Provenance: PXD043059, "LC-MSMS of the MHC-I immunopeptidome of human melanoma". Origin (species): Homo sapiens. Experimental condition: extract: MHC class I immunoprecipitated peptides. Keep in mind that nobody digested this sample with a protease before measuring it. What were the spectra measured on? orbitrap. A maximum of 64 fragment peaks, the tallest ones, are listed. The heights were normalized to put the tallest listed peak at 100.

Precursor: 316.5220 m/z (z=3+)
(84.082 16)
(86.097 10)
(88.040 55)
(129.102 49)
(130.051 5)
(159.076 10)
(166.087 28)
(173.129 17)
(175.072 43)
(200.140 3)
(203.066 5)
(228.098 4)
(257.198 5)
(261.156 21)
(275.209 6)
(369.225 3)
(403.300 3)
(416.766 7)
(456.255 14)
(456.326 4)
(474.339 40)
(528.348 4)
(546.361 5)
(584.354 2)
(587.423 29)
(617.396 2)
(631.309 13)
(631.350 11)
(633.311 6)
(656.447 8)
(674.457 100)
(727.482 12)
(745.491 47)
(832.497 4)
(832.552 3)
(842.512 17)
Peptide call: DSASLAKKK
Probability: 0.99
Not ruled out: -
Molecular formula: C40H74N12O14
Mass error: -0.6 ppm
Share of listed intensity explained: 74%
Cleavages seen: 7 of 8
Taxon: Homo sapiens
Neutral mass: 946.544 Da
Residues the ladder does not order: none
Assignments:
(84.082 16) "Imm-K-NH3"
(86.097 10) "Imm-L/I"
(88.040 55) "a1"
(129.102 49) "y1-H2O"
(130.051 5) "?"
(159.076 10) "int(SA)"
(166.087 28) "?"
(173.129 17) "?"
(175.072 43) "a2"
(200.140 3) "int(AK)"
(203.066 5) "b2"
(228.098 4) "?"
(257.198 5) "y2-H2O"
(261.156 21) "?"
(275.209 6) "y2"
(369.225 3) "?"
(403.300 3) "y3"
(416.766 7) "y8 2+"
(456.255 14) "?"
(456.326 4) "y4-H2O"
(474.339 40) "y4"
(528.348 4) "?"
(546.361 5) "?"
(584.354 2) "?"
(587.423 29) "y5"
(617.396 2) "?"
(631.309 13) "?"
(631.350 11) "?"
(633.311 6) "?"
(656.447 8) "y6-H2O"
(674.457 100) "y6"
(727.482 12) "y7-H2O"
(745.491 47) "y7"
(832.497 4) "?"
(832.552 3) "?"
(842.512 17) "?"